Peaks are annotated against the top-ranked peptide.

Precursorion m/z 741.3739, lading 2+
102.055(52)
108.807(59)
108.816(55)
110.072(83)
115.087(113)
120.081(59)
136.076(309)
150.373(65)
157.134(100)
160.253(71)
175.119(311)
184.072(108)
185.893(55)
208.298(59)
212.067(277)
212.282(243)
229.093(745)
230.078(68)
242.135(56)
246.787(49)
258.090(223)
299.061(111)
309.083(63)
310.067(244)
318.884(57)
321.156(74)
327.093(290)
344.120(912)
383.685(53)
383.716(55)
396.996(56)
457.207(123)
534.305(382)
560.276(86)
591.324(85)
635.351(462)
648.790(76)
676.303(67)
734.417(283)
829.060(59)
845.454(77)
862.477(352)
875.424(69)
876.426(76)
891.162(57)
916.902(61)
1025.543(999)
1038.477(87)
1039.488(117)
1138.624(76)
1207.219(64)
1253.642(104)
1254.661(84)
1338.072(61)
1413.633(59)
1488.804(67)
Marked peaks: 175.12 is y_1, 534.31 is y_4, 635.35 is y_5, 734.42 is y_6, 862.48 is y_7, 1025.54 is y_8, 1138.62 is y_9, 1253.64 is y_10, 229.09 is b_2, 344.12 is b_3, 457.21 is b_4, 321.16 is y_2-NH3, 845.45 is y_7-NH3, 212.07 is b_2-NH3, 327.09 is b_3-NH3, 230.08 is int. ND, 136.08 is immonium Y
Hits:
- NNDIYQVTPVYR - 0.99
Modified residues: none
Theoretical neutral mass: 1480.7310 Da
Precursor error: +1.5 ppm
Cleavages seen: 8 of 11
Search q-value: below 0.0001
Protein match: Tubulointerstitial nephritis antigen-like (TINAGL1, Q9GZM7)
Measured neutral mass: 1480.733 Da

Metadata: The sample analysed here came from Homo sapiens. Sample details: material: brain microvessels; extract: tryptic peptides (FASP). Cleaved with trypsin. Precursors were fragmented using HCD; instrument: Q Exactive HF.